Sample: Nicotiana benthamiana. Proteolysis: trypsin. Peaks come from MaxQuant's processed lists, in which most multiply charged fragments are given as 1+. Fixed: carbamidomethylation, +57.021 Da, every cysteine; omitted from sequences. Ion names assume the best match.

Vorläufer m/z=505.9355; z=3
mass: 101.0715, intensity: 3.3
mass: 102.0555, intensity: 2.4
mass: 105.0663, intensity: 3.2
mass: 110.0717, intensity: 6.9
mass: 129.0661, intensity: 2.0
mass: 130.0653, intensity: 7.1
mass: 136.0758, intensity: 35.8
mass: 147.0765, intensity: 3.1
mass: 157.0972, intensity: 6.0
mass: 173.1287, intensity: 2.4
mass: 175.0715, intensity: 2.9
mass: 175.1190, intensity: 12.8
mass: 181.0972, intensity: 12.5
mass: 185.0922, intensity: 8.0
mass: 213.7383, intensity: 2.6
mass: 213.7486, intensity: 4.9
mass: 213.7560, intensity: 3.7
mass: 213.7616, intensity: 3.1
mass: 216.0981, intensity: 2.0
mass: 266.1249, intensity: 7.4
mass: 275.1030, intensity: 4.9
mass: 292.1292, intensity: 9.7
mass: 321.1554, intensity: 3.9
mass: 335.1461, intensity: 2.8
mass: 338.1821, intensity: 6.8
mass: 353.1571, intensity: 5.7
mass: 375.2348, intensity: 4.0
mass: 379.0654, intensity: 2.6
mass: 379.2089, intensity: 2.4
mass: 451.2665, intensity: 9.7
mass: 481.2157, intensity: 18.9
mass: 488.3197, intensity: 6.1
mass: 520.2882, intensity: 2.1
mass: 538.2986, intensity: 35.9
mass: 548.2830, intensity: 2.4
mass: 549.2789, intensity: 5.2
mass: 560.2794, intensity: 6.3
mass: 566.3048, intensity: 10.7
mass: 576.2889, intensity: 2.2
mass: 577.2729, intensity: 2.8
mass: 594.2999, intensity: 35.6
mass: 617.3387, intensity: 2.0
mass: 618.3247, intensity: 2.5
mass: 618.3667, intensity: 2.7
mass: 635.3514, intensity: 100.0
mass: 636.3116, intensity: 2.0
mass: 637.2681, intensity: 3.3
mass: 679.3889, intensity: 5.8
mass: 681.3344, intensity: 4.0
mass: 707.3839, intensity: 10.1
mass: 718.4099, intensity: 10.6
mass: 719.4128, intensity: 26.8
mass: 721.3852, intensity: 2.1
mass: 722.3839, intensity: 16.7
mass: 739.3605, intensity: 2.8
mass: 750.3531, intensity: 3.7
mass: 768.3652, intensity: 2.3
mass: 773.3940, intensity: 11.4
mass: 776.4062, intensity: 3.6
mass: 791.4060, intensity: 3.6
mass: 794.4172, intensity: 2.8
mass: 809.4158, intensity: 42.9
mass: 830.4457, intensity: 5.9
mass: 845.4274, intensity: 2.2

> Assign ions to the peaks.
y1 +R (175.1190), y2 +Y (338.1821), y3 +I (451.2665), y4 +S (538.2986), y5 +P (635.3514), y6 +S (722.3839), y7 +S (809.4158), b2 +SQ (216.0981), b3 +H (353.1571), b4 +Q (481.2157), b5 +L (594.2999), b6 +L (707.3839), b7 +S (794.4172), y2-NH3 (321.1554), y4-H2O (520.2882), y5-H2O (617.3387), y5-NH3 (618.3247), y7-H2O (791.4060), b3-H2O (335.1461), b5-H2O (576.2889), b5-NH3 (577.2729), b7-H2O (776.4062), a5 (566.3048), a6 (679.3889), SS-CO internal (147.0765), SP-CO internal (157.0972), SS internal (175.0715), SP internal (185.0922), QH internal (266.1249), HQL internal (379.2089), immonium Q (101.0715), immonium H (110.0717), immonium Y (136.0758)

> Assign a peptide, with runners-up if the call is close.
{"SQHQLLSSPSIYR": "99%"}

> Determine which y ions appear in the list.
y1, y2, y3, y4, y5, y6 and y7.

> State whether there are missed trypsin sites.
It has none.

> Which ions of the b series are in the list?
b2, b3, b4, b5, b6 and b7.

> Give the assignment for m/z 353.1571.
mz=353.1571; ion=b3; description=the first 3 residues (SQH), charge 1+